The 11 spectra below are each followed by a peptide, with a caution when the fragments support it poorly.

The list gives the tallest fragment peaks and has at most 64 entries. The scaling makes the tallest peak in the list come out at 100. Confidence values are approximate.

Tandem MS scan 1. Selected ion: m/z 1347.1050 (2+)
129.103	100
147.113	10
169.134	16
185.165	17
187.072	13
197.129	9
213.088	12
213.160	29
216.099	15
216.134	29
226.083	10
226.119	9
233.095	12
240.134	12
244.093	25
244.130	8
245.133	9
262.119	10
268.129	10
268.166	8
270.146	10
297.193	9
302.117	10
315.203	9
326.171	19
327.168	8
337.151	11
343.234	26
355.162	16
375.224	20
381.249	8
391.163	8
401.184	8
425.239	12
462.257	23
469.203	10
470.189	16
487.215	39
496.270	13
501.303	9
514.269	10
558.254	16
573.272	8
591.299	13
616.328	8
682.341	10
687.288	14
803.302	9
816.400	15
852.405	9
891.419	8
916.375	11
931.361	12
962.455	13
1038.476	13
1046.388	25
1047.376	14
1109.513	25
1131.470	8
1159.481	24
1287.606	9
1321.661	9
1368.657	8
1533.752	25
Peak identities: {"375.224": "y3 +KVE", "462.257": "y4 +S", "591.299": "y5 +E", "852.405": "y7 +NF", "1038.476": "y9 +GE", "1109.513": "y10 +A", "1321.661": "y12 +LV", "1533.752": "y14 +PD", "244.093": "b2 +NE", "487.215": "b4 +KD", "558.254": "b5 +A", "687.288": "b6 +E", "931.361": "b8 +ED", "1046.388": "b9 +D", "1159.481": "b10 +I", "226.083": "b2-H2O", "355.162": "b3-NH3", "469.203": "b4-H2O", "470.189": "b4-NH3", "216.099": "a2", "297.193": "int. SKV-H2O", "315.203": "int. SKV", "326.171": "int. DIP", "391.163": "int. ENF", "425.239": "int. PDLV"}
Proposed sequence: NEKDAEEDDIPDLVAGENFESKVE selected as M+1
Estimated confidence: 99%
Next best: -
Theoretical neutral mass: 2691.2035 Da; Protein: Nascent polypeptide-associated complex subunit beta (npc-2, Q7SDU4)

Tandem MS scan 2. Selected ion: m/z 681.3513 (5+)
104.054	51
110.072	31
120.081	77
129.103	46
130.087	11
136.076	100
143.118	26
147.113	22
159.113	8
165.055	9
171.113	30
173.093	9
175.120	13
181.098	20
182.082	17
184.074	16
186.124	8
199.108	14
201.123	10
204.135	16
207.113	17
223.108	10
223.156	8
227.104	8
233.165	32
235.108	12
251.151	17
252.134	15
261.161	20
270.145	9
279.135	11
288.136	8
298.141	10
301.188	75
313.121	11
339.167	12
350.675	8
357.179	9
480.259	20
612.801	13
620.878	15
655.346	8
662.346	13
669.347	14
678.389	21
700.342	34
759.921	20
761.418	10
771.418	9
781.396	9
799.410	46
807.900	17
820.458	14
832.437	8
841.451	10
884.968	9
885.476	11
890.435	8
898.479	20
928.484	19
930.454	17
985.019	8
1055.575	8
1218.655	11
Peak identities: {"147.113": "y1 +K", "204.135": "y2 +G", "301.188": "y3 +P", "620.878": "y12++", "678.389": "y13++ +D", "759.921": "y14++ +Y", "841.451": "y15++ +Y", "884.968": "y16++ +S", "928.484": "y17++ +S", "985.019": "y18++ +L", "251.151": "b2 +HL", "480.259": "b4 +TQ", "700.342": "b6 +YG", "350.675": "b6++", "799.410": "b7 +V", "930.454": "b8 +M", "129.103": "y1-H2O", "130.087": "y1-NH3", "186.124": "y2-H2O", "781.396": "b7-H2O", "223.156": "a2", "771.418": "a7", "143.118": "int. IG-CO", "171.113": "int. IG", "173.093": "int. TA", "181.098": "int. PT-H2O", "199.108": "int. PT", "201.123": "int. LS", "207.113": "int. SF-CO", "233.165": "int. FL-CO", "235.108": "int. SF", "252.134": "int. PTA-H2O", "261.161": "int. FL", "270.145": "int. PTA", "288.136": "int. GVM", "357.179": "int. PTAS", "104.054": "immonium M", "110.072": "immonium H", "120.081": "immonium F", "136.076": "immonium Y", "885.476": "y16++ M+1"}
Proposed sequence: HLTQYGVMPTASFLSSYYDSLRPSIGTKPGK selected as M+1
Estimated confidence: 99%
Next best: -
Theoretical neutral mass: 3400.7126 Da; Protein: AMP-dependent synthetase/ligase domain-containing protein (NCU01170, Q1K863)

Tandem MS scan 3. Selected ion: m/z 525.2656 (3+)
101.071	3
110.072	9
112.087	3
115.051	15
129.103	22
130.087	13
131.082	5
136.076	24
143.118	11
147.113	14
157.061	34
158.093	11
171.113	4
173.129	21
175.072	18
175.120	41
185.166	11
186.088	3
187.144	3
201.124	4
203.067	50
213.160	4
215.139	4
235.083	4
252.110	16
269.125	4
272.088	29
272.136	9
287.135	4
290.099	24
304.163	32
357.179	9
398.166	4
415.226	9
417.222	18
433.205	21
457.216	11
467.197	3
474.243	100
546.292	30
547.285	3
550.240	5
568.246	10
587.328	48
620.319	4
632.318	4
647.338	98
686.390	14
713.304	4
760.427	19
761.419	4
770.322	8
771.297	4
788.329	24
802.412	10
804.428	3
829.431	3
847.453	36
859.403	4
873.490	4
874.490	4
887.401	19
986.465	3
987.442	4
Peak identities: {"175.120": "y1 +R", "417.222": "y4 +GAN", "474.243": "y5 +G", "587.328": "y6 +I", "686.390": "y7 +V", "252.110": "b2 +NH", "467.197": "b4 +SQ", "568.246": "b5 +T", "788.329": "b7 +YG", "887.401": "b8 +V", "986.465": "b9 +V", "158.093": "y1-NH3", "272.136": "y2-NH3", "457.216": "y5-NH3", "235.083": "b2-NH3", "550.240": "b5-H2O", "713.304": "b6-H2O", "770.322": "b7-H2O", "771.297": "b7-NH3", "859.403": "a8", "186.088": "int. GGA", "101.071": "immonium Q", "110.072": "immonium H", "112.087": "immonium R-NH3", "136.076": "immonium Y"}
Proposed sequence: NHSQTYGVVIGGANR selected as M+1
Estimated confidence: 99%
Next best: -
Theoretical neutral mass: 1571.7805 Da; Protein: ATP-dependent RNA helicase has-1 (has-1, Q7S2N9)

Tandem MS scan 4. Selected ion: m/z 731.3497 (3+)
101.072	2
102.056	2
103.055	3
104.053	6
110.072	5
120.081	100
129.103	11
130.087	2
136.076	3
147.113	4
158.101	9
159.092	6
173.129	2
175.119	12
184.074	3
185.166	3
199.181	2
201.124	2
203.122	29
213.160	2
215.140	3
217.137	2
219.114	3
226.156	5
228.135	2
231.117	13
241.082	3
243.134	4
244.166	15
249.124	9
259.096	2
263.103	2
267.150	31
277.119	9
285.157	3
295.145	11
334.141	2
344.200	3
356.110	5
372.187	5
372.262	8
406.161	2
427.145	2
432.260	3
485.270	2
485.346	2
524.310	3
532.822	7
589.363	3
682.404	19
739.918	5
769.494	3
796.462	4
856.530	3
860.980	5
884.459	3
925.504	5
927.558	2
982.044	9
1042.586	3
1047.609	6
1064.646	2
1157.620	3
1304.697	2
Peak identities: {"147.113": "y1 +K", "244.166": "y2 +P", "372.262": "y3 +K", "485.346": "y4 +I", "769.494": "y7 +GNL", "856.530": "y8 +S", "927.558": "y9 +A", "1042.586": "y10 +D", "1157.620": "y11 +D", "1304.697": "y12 +F", "295.145": "b2 +FF", "129.103": "y1-H2O", "130.087": "y1-NH3", "226.156": "y2-H2O", "267.150": "a2", "219.114": "int. AF", "228.135": "int. NL", "249.124": "int. FE-CO", "263.103": "int. FD", "277.119": "int. FE", "285.157": "int. GNL", "334.141": "int. DAF", "372.187": "int. SGNL", "406.161": "int. FEE", "102.056": "immonium E", "120.081": "immonium F"}
Proposed sequence: FFFEEDAFDDASGNLIKPK selected as M+2
Estimated confidence: 99%
Next best: -
Theoretical neutral mass: 2189.0317 Da; Protein: Phytanoyl-CoA dioxygenase (NCU04228, Q1K6U5)

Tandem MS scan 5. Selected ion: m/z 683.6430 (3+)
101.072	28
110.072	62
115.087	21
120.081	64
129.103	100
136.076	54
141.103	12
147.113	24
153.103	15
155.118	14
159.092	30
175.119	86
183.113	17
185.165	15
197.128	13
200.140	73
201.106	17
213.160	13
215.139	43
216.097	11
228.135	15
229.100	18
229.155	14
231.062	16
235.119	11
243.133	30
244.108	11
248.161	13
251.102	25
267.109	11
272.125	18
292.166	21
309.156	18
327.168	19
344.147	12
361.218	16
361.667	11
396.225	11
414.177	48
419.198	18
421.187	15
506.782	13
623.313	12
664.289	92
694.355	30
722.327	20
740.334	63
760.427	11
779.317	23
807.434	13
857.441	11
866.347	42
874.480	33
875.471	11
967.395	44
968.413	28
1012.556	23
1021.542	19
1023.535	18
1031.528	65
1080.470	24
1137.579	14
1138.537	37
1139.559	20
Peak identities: {"175.119": "y1 +R", "421.187": "y3 +MD", "664.289": "y5 +GW", "779.317": "y6 +D", "866.347": "y7 +S", "967.395": "y8 +T", "1080.470": "y9 +L", "414.177": "b3 +FEH", "740.334": "b6 +PTQ", "419.198": "b7++ +P", "722.327": "b6-H2O", "361.667": "b6-H2O++", "309.156": "int. PTQ-H2O", "327.168": "int. PTQ", "101.072": "immonium Q", "110.072": "immonium H", "120.081": "immonium F", "159.092": "immonium W"}
Proposed sequence: FEHPTQPMLTSDGWMDR selected as M+1
Estimated confidence: 99%
Next best: -
Theoretical neutral mass: 2046.8928 Da; Protein: Nitrate reductase [NADPH] (nit-3, P08619)

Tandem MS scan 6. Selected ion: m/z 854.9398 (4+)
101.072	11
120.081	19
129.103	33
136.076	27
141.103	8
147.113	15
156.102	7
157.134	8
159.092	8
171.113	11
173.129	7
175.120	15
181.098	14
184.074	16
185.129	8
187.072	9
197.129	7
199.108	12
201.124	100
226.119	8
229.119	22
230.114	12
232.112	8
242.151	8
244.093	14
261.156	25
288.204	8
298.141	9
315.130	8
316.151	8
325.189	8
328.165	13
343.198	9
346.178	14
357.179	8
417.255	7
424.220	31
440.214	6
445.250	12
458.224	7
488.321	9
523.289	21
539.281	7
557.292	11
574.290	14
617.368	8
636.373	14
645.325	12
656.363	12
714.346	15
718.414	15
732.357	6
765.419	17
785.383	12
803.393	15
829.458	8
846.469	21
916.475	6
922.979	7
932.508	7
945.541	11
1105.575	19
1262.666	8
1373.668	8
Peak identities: {"147.113": "y1 +K", "261.156": "y2 +N", "424.220": "y3 +Y", "523.289": "y4 +V", "636.373": "y5 +I", "765.419": "y6 +E", "1373.668": "y12", "229.119": "b2 +DI", "574.290": "b5 +PTF", "129.103": "y1-H2O", "846.469": "y7-H2O", "1262.666": "y23-H2O++", "201.124": "a2", "230.114": "int. ASA", "298.141": "int. SVE-H2O", "315.130": "int. ADQ", "316.151": "int. SVE", "325.189": "int. QIT-H2O", "328.165": "int. PTF-H2O", "343.198": "int. QIT", "346.178": "int. PTF", "357.179": "int. DQI", "458.224": "int. DQIT", "645.325": "int. PTFVEA", "101.072": "immonium Q", "120.081": "immonium F", "136.076": "immonium Y"}
Proposed sequence: DIPTFVEASAIADQITQLKGDYSSVEIVYNK selected as M+2
Estimated confidence: 75%
Next best: DIPTFVEASAIADQITQ(deam)LKGDYSSVEIVYNK selected as M+1 [10%]
The 1 Da shift has two readings: isotope or deamidation.
Protein: ATP synthase subunit gamma (NCU09119, Q7S2M9)

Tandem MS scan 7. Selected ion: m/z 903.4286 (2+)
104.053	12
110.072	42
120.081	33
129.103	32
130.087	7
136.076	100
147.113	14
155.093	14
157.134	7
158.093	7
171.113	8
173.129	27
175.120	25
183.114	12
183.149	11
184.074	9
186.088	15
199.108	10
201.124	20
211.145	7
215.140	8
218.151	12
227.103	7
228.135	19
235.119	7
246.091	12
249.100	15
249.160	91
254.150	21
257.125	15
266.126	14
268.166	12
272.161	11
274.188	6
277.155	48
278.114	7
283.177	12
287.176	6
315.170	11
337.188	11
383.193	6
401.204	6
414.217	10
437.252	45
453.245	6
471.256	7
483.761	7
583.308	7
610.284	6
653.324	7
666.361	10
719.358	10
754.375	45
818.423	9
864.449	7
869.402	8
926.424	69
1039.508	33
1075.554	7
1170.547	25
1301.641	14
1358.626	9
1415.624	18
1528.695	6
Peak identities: {"175.120": "y1 +R", "274.188": "y2 +V", "437.252": "y3 +Y", "653.324": "y5 +TD", "754.375": "y6 +T", "869.402": "y7 +D", "926.424": "y8 +G", "1039.508": "y9 +I", "1170.547": "y10 +M", "1415.624": "y13 +GGM", "277.155": "b2 +YL", "158.093": "y1-NH3", "249.160": "a2", "171.113": "int. LG", "228.135": "int. LGG", "246.091": "int. GGM", "104.053": "immonium M", "136.076": "immonium Y"}
Proposed sequence: YLLGGMMIGDTTDYVR selected as M+1
Estimated confidence: 99%
Next best: -
Theoretical neutral mass: 1803.8535 Da; Protein: Nitrite reductase [NAD(P)H] (nit-6, P38681)

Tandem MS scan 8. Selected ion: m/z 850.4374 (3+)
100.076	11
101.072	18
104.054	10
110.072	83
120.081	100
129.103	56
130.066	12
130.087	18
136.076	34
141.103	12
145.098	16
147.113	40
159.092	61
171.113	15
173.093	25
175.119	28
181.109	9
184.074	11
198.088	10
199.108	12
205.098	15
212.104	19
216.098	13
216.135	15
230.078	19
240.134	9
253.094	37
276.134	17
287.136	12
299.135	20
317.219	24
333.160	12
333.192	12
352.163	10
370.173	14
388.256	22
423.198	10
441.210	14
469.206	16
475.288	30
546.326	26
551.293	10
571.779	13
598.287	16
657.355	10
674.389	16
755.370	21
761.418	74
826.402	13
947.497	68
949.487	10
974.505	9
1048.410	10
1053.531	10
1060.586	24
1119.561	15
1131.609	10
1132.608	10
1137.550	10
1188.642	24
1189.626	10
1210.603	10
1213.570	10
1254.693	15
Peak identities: {"147.113": "y1 +K", "317.219": "y3 +GI", "388.256": "y4 +A", "475.288": "y5 +S", "546.326": "y6 +A", "674.389": "y7 +Q", "761.418": "y8 +S", "947.497": "y9 +W", "1060.586": "y10 +L", "1131.609": "y11 +A", "1188.642": "y12 +G", "173.093": "b2 +AT", "571.779": "b14++", "129.103": "y1-H2O", "130.087": "y1-NH3", "657.355": "y7-NH3", "212.104": "b3-H2O", "299.135": "b4-H2O", "370.173": "b5-H2O", "441.210": "b6-H2O", "598.287": "b15-H2O++", "145.098": "a2", "171.113": "int. GI", "198.088": "int. SQ-H2O", "205.098": "int. FG", "216.098": "int. SQ", "216.135": "int. SK", "230.078": "int. GGD", "240.134": "int. PAA", "276.134": "int. AFG", "287.136": "int. SQA", "469.206": "int. PAAGGD", "101.072": "immonium Q", "120.081": "immonium F", "159.092": "immonium W", "1132.608": "y11 M+1"}
Proposed sequence: ATGSAASKPAAGGDAFGALWSQASAGIK selected as M+1
Estimated confidence: 99%
Next best: -
Theoretical neutral mass: 2547.2718 Da; Protein: Epsin-3 (NCU00725, Q7SEF2)

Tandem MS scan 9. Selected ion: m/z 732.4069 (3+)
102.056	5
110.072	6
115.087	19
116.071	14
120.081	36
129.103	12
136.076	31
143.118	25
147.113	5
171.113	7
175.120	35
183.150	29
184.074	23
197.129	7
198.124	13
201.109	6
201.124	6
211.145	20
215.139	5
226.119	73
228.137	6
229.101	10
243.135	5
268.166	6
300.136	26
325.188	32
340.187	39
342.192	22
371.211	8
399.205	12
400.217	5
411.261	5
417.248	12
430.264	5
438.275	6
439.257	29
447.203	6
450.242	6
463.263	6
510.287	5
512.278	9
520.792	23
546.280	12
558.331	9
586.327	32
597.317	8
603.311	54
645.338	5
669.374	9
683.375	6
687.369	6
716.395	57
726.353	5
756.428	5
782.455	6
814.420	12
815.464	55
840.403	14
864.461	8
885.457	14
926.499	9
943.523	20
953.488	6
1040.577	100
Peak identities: {"175.120": "y1 +R", "417.248": "y3 +LE", "603.311": "y5 +GE", "716.395": "y6 +L", "815.464": "y7 +V", "943.523": "y8 +Q", "1040.577": "y9 +P", "520.792": "y9++", "171.113": "b2 +GI", "268.166": "b3 +P", "756.428": "b7", "400.217": "y3-NH3", "926.499": "y8-NH3", "463.263": "y8-H2O++", "512.278": "y9-NH3++", "143.118": "a2", "183.150": "int. IP-CO", "197.129": "int. VP", "198.124": "int. PQ-CO", "211.145": "int. IP", "215.139": "int. IE-CO", "226.119": "int. PQ", "228.137": "int. QV", "229.101": "int. PM", "243.135": "int. IE", "300.136": "int. PMA", "325.188": "int. VPQ", "340.187": "int. PIE", "399.205": "int. PMAV", "438.275": "int. PQVL", "439.257": "int. PIEV", "586.327": "int. PIEVF", "683.375": "int. PIEVFP", "102.056": "immonium E", "120.081": "immonium F"}
Proposed sequence: GIPIEVFPMAVPQVLGELER selected as M+1
Estimated confidence: 99%
Next best: -
Theoretical neutral mass: 2193.1868 Da; Protein: Ribose-5-phosphate isomerase (ppm-3, V5IM49)

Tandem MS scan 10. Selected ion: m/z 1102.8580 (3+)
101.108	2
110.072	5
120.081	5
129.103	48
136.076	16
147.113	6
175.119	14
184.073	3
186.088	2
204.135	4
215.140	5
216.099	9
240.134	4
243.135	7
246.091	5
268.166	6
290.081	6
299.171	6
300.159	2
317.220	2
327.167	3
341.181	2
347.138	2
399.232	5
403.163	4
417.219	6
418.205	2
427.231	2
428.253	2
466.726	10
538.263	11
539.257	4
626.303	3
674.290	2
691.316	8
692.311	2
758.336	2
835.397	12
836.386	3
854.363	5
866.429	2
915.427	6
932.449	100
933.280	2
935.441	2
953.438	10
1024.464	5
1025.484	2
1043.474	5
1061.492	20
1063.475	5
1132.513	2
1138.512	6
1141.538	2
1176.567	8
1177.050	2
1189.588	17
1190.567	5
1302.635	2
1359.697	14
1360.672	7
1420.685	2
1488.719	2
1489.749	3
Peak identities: {"175.119": "y1 +R", "538.263": "y4 +YAE", "835.397": "y7 +PAE", "418.205": "y7++", "932.449": "y8 +P", "466.726": "y8++", "1061.492": "y9 +E", "1189.588": "y10 +K", "1359.697": "y12 +GL", "1488.719": "y13 +E", "1176.567": "y20++", "691.316": "b6", "854.363": "b7 +Y", "953.438": "b8 +V", "1024.464": "b9 +A", "1138.512": "b10 +N", "626.303": "b11++ +L", "915.427": "y8-NH3", "1043.474": "y9-H2O", "1132.513": "y19-NH3++", "327.167": "b3-NH3", "674.290": "b6-NH3", "935.441": "b8-H2O", "101.108": "a1", "186.088": "int. AN", "215.140": "int. EL-CO", "216.099": "int. TN", "243.135": "int. EL", "246.091": "int. NM", "290.081": "int. C(cam)E", "299.171": "int. ANL", "347.138": "int. TNM", "403.163": "int. C(cam)EL", "428.253": "int. EGLK", "136.076": "immonium Y"}
Proposed sequence: KTNMTDYVANLYC(cam)ELEGLKEPPAEYAER selected as M+2
Estimated confidence: 98%
Next best: -
Theoretical neutral mass: 3303.5428 Da; Protein: Eukaryotic translation initiation factor 3 subunit E (int-6, Q7S519)

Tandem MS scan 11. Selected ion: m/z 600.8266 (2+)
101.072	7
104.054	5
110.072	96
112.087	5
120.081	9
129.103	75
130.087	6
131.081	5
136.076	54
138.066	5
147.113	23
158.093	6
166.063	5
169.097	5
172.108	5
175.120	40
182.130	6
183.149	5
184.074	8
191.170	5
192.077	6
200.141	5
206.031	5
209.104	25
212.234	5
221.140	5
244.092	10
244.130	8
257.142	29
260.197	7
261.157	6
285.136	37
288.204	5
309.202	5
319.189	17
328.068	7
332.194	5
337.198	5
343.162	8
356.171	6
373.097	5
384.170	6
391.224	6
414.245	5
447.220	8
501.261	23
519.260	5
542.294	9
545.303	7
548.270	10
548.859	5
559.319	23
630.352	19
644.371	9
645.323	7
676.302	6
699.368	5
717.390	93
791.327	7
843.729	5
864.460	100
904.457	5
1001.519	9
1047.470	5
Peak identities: {"288.204": "y2 +VR(me)", "559.319": "y5 +PSS", "630.352": "y6 +A", "717.390": "y7 +S", "864.460": "y8 +F", "1001.519": "y9 +H", "501.261": "y9++", "200.141": "b2 +KA", "337.198": "b3 +H", "172.108": "y1-NH3", "542.294": "y5-NH3", "182.130": "b2-H2O", "319.189": "b3-H2O", "309.202": "a3", "169.097": "int. AP", "209.104": "int. AH", "257.142": "int. HF-CO", "285.136": "int. HF", "343.162": "int. SAPS", "356.171": "int. AHF", "110.072": "immonium H", "120.081": "immonium F"}
Proposed sequence: KAHFSAPSSVR(me)
Estimated confidence: 30%
Next best: -

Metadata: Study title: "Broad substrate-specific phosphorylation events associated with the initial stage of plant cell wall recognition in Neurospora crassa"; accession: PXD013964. The sample analysed here came from Neurospora crassa. Recorded for this sample: strain: FGSC 2489; genotype: wild type; medium: Vogel's salts, pre-grown on 2% sucrose; treatment: cellobiose; dose: 0.5%; time: 2 minute. For digestion, trypsin was used. Recorded on Q Exactive.